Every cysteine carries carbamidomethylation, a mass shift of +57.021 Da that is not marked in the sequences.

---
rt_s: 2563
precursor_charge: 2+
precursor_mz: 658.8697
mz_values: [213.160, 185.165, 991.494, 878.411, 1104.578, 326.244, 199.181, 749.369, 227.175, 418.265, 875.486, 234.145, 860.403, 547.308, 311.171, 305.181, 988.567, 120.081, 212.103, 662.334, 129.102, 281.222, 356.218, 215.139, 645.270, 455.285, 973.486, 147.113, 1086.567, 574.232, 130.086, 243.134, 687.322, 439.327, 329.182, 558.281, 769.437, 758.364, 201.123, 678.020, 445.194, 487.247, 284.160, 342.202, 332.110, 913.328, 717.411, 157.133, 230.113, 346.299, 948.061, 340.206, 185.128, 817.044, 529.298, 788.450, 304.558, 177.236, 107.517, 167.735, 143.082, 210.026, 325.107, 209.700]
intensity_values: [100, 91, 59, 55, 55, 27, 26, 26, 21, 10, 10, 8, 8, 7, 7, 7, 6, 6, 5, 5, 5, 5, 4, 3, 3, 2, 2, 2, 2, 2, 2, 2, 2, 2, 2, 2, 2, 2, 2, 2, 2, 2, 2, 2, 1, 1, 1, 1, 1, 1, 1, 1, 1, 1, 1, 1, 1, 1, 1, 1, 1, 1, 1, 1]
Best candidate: VIILESDELASK
ID confidence: 0.99
Modified residues: none
Theoretical neutral mass: 1315.7235 Da
Share of listed intensity explained: 87%
Cleavages seen: 10 of 11
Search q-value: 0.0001
Species: Synechocystis sp.
Residues the ladder does not order: V1-I2
Fragment assignments: y(1)-H2O = 129.10 | y(1)-NH3 = 130.09 | y(1) = 147.11 | internal-LA-CO = 157.13 | internal-LA = 185.13 | a(2) = 185.17 | internal-II-CO = 199.18 | b(2) = 213.16 | internal-LE-CO = 215.14 | internal-II = 227.18 | y(2) = 234.15 | internal-LE = 243.13 | y(3) = 305.18 | b(3) = 326.24 | internal-ESD = 332.11 | internal-ILE = 356.22 | y(4) = 418.27 | b(4) = 439.33 | internal-LESD = 445.19 | y(9)-H2O²⁺ = 487.25 | y(5)-H2O = 529.30 | y(5) = 547.31 | y(6) = 662.33 | y(7) = 749.37 | y(8)-H2O = 860.40 | y(8) = 878.41 | y(9)-H2O = 973.49 | y(9) = 991.49 | y(10)-H2O = 1086.57 | y(10) = 1104.58

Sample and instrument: The biological source of the sample is Synechocystis sp. PCC 6803 substr. GT-I. Conditions of this sample: strain: PCC 6803 substrain GT-I; material: cells; medium: BG-11; setting: turbidostat photobioreactor, artificial day-night light regime, 7% CO2. Digestion: trypsin. MS2 spectra: HCD, acquired on Q Exactive HF.